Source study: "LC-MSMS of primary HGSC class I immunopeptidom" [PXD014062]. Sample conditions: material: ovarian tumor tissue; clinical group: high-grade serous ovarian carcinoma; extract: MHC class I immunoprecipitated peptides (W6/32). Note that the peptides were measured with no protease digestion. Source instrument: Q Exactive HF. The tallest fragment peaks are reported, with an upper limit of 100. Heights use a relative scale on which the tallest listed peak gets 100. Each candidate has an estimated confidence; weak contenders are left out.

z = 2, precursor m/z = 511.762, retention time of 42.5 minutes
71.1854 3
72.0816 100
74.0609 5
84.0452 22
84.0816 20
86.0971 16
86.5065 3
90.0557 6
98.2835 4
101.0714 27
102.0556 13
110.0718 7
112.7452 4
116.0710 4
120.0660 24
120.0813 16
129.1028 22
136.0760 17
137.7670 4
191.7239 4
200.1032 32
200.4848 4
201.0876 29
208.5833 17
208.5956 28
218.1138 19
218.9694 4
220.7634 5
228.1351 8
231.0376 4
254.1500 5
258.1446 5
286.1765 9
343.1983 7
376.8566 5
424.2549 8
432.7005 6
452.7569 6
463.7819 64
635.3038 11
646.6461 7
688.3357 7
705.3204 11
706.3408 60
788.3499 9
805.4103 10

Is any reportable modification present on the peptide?
The answer is no.

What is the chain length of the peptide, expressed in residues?
Length: 9 residues.

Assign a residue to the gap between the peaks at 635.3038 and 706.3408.
The interval measures 71.0370 and matches alanine (A), residue mass 71.0371.

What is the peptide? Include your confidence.
KEYDVAVQA (confidence 0.99)

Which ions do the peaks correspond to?
90.0557: y1
218.1138: y2
258.1446: b2
635.3038: b5
706.3408: b6
805.4103: b7
200.1032: y2-H2O
201.0876: y2-NH3
688.3357: b6-H2O
72.0816: immonium V
84.0452: immonium E-H2O
84.0816: immonium K-NH3
101.0714: immonium Q
102.0556: immonium E
136.0760: immonium Y

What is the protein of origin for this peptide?
Cohesin subunit SA-2 (STAG2, Q8N3U4), residues 382 to 390.

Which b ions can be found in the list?
b2, b5, b6 and b7.

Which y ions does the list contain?
y1 and y2.